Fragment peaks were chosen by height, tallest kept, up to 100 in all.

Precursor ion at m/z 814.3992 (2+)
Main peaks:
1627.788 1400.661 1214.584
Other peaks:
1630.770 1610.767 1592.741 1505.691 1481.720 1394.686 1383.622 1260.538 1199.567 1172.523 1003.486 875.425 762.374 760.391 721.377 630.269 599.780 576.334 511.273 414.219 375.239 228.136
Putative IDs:
* NLWPNQDANAEISR - 99%
Mods: none | Formula: C69H106N22O24 | Theoretical neutral mass: 1626.7750 Da | Precursor mass error: +5.4 ppm | Bond coverage: 7 of 13 | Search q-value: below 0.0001 | Order not shown by the fragments: N1-L2, A8-E11, I12-R14
Fragment annotation:
- 228.136: b2
- 375.239: y3
- 414.219: b3
- 511.273: b4
- 760.391: y7
- 875.425: y8
- 1003.486: y9
- 1214.584: y11
- 1383.622: y12-NH3
- 1400.661: y12
- 1627.788: prec

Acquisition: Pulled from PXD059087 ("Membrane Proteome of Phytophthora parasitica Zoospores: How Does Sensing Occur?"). The sample under study is from Phytophthora nicotianae. Sample conditions: material: zoospore flagella membrane fraction; time: zoospore stage; medium: V8 liquid medium, then 2% water agar for 7 days, zoospores released in water; extract: membrane-enriched (Mem-PER), SDS-PAGE gel band in-gel tryptic digest. Digestion was done with trypsin. Which instrument? timsTOF Pro.